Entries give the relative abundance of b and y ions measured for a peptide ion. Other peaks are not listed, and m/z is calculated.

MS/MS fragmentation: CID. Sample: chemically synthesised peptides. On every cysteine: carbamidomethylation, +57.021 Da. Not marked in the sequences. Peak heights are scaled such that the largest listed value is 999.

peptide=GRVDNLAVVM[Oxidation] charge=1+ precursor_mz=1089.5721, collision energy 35
428.225	598	b4+
435.227	3	y4+
542.268	79	b5+
548.311	3	y5+
655.352	60	b6+
726.389	99	b7+
777.381	16	y7+
825.458	252	b8+
876.450	3	y8+
924.526	999	b9+
1032.551	10	y9+

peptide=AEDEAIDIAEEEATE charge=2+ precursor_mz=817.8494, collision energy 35
249.108	30	y2+
316.114	58	b3+
320.145	11	y3+
445.157	49	b4+
449.188	30	y4+
516.194	100	b5+
578.230	99	y5+
629.278	646	b6+
707.273	333	y6+
744.305	916	b7+
778.310	999	y7+
857.389	928	b8+
891.394	182	y8+
928.426	322	b9+
1006.421	918	y9+
1057.468	115	b10+
1119.505	69	y10+
1186.511	64	b11+
1190.542	54	y11+
1315.554	53	b12+
1319.585	16	y12+
1386.591	87	b13+
1434.612	1	y13+
1487.638	40	b14+

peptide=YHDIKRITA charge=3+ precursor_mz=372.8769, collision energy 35
151.068	2	b2++
191.103	4	y2+
265.124	1	b4++
294.695	37	y5++
301.130	68	b2+
304.187	2	y3+
329.171	12	b5++
351.237	999	y6++
407.222	1	b6++
408.751	85	y7++
416.156	330	b3+
460.288	18	y4+
463.764	4	b7++
477.280	137	y8++
514.288	13	b8++
529.241	4	b4+
588.383	7	y5+
657.336	1	b5+
701.467	2	y6+
816.494	1	y7+

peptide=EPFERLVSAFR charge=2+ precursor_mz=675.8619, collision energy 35
227.103	3	b2+
290.166	1	y5++
322.187	5	y2+
330.161	1	b5++
374.171	3	b3+
393.224	6	y3+
424.759	52	y7++
436.237	2	b7++
480.257	38	y4+
489.280	11	y8++
503.214	3	b4+
515.272	3	b9++
562.814	24	y9++
579.325	23	y5+
588.806	12	b10++
611.341	999	y10++
659.315	17	b5+
692.409	30	y6+
772.399	3	b6+
848.510	7	y7+
871.467	7	b7+
958.499	2	b8+
977.553	2	y8+
1029.536	9	b9+
1124.621	3	y9+
1176.605	25	b10+
1221.674	3	y10+

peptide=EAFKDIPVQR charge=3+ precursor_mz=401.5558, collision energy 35
152.092	2	y2++
175.119	65	y1+
201.087	22	b2+
238.629	2	b4++
250.153	999	y4++
296.142	2	b5++
303.178	107	y2+
306.695	9	y5++
348.155	3	b3+
352.684	21	b6++
364.208	9	y6++
401.211	1	b7++
402.246	8	y3+
428.256	17	y7++
450.745	13	b8++
476.250	4	b4+
499.299	769	y4+
501.790	48	y8++
537.309	5	y9++
591.277	3	b5+
612.383	1	y5+
704.361	24	b6+
900.483	1	b8+
1028.541	1	b9+

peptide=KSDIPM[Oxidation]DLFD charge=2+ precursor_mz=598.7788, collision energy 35
216.134	8	b2+
271.153	1	b5++
281.113	162	y2+
331.161	12	b3+
394.197	12	y3+
402.184	12	b7++
444.245	999	b4+
458.726	83	b8++
509.224	27	y4+
532.260	718	b9++
541.298	13	b5+
656.260	7	y5+
688.333	39	b6+
753.312	822	y6+
803.360	47	b7+
866.396	9	y7+
916.444	408	b8+
981.423	2	y8+
1063.513	53	b9+
1068.455	1	y9+

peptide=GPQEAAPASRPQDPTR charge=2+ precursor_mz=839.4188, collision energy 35
276.167	8	y2+
283.140	8	b3+
373.219	534	y3+
412.183	10	b4+
483.220	4	b5+
483.244	4	b10++
488.246	2	y4+
531.770	2	b11++
554.257	20	b6+
562.794	5	y10++
633.831	58	y12++
651.310	9	b7+
653.313	4	b13++
698.352	12	y13++
713.358	82	y6+
722.347	1	b8+
752.363	26	b15++
762.382	12	y14++
809.379	18	b9+
810.908	8	y15++
965.480	60	b10+
1124.581	12	y10+
1190.591	11	b12+
1195.618	4	y11+
1266.655	4	y12+
1305.618	999	b13+
1503.719	2	b15+

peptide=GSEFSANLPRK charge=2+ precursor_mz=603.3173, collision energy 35
274.103	108	b3+
303.214	46	y2+
314.200	14	y5++
349.719	22	y6++
393.235	107	y7++
400.267	999	y3+
421.172	65	b4+
466.769	688	y8++
508.204	82	b5+
513.351	300	y4+
530.265	35	b10++
531.291	211	y9++
574.807	141	y10++
579.241	62	b6+
627.394	521	y5+
693.284	53	b7+
698.431	481	y6+
785.463	999	y7+
806.368	193	b8+
903.421	11	b9+
932.531	290	y8+
1059.522	113	b10+
1061.574	24	y9+

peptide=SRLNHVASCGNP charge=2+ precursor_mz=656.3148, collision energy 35
230.114	11	y2+
244.140	6	b2+
287.135	3	y3+
357.224	6	b3+
421.185	1	y8++
433.236	2	b8++
447.166	14	y4+
471.267	32	b4+
478.206	5	y9++
534.198	39	y5+
541.762	22	b10++
598.783	999	b11++
605.235	61	y6+
608.326	99	b5+
612.799	33	y11++
704.303	16	y7+
707.395	115	b6+
778.432	121	b7+
841.362	15	y8+
865.464	34	b8+
1025.495	16	b9+
1068.489	11	y10+
1082.516	40	b10+
1196.559	17	b11+

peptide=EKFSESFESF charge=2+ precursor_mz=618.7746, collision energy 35
253.118	999	y2+
258.145	49	b2+
311.148	1	b5++
382.161	400	y3+
405.213	144	b3+
428.198	13	b7++
492.245	191	b4+
529.229	399	y4+
536.235	289	b9++
554.253	19	y9++
616.261	1	y5+
708.320	172	b6+
745.304	263	y6+
832.336	222	y7+
855.388	342	b7+
979.404	731	y8+
984.431	912	b8+
1071.463	547	b9+
1107.499	3	y9+

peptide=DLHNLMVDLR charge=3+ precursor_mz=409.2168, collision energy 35
144.605	1	y2++
175.119	51	y1+
183.592	15	b3++
202.119	40	y3++
229.118	74	b2+
251.653	180	y4++
288.203	186	y2+
297.156	33	b5++
317.173	74	y5++
362.676	604	b6++
366.177	44	b3+
403.230	583	y3+
412.210	1	b7++
469.724	57	b8++
480.220	14	b4+
499.266	160	y8++
502.298	999	y4+
526.266	17	b9++
555.808	26	y9++
593.304	153	b5+
633.339	49	y5+
724.345	188	b6+
823.413	7	b7+

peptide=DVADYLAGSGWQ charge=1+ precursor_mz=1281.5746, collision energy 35
390.177	2	y3+
401.167	5	b4+
477.209	3	y4+
534.231	46	y5+
564.230	8	b5+
605.268	126	y6+
677.314	67	b6+
718.352	74	y7+
748.351	295	b7+
805.373	165	b8+
881.415	41	y8+
892.405	357	b9+
949.426	166	b10+
996.442	35	y9+
1067.479	39	y10+
1135.505	999	b11+
1166.548	6	y11+